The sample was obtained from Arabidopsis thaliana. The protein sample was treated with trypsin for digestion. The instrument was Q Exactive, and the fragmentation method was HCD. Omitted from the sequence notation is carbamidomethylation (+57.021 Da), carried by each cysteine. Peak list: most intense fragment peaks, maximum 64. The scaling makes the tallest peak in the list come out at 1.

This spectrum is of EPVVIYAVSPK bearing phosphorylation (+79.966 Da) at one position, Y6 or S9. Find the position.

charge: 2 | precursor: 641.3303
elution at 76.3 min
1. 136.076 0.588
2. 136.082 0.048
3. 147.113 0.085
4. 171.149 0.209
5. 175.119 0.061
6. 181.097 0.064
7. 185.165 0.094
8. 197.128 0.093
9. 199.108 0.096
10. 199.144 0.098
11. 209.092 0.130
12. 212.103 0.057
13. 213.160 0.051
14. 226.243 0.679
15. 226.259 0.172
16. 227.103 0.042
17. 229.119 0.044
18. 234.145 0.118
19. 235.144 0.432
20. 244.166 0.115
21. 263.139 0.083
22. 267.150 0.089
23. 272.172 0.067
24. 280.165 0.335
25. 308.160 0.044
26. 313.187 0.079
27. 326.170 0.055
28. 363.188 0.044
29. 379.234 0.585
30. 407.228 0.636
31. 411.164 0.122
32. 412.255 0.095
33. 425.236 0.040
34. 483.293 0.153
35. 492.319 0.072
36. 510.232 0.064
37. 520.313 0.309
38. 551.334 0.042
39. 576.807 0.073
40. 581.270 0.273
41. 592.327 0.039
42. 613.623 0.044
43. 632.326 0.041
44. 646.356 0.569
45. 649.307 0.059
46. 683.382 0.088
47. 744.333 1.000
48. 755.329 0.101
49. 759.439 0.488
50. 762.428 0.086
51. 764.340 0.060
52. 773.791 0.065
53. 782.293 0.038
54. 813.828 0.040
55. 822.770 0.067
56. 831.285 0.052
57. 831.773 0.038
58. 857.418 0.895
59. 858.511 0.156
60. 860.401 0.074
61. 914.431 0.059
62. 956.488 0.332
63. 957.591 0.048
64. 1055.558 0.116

Position of the modification: S9. Written out: EPVVIYAVS[+79.9663]PK. y3 at 411.164, y4 at 510.232 and y5 at 581.270 will fit S9 but will not fit Y6.

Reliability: high, 99%
Ions assigned:
136.076,immonium Y
147.113,y1
171.149,int(VV-CO)
185.165,int(VI-CO)
197.128,int(PV)
199.108,a2
199.144,int(VV)
209.092,b2-H2O
213.160,int(VI)
227.103,b2
244.166,y2
308.160,b3-H2O
313.187,y3-H3PO4
326.170,b3
407.228,b4-H2O
411.164,y3
412.255,y4-H3PO4
425.236,b4
483.293,y5-H3PO4
510.232,y4
520.313,b5-H2O
576.807,y10++
581.270,y5
632.326,precursor-H2O++
646.356,y6-H3PO4
683.382,b6-H2O
744.333,y6
759.439,y7-H3PO4
857.418,y7
858.511,y8-H3PO4
956.488,y8
1055.558,y9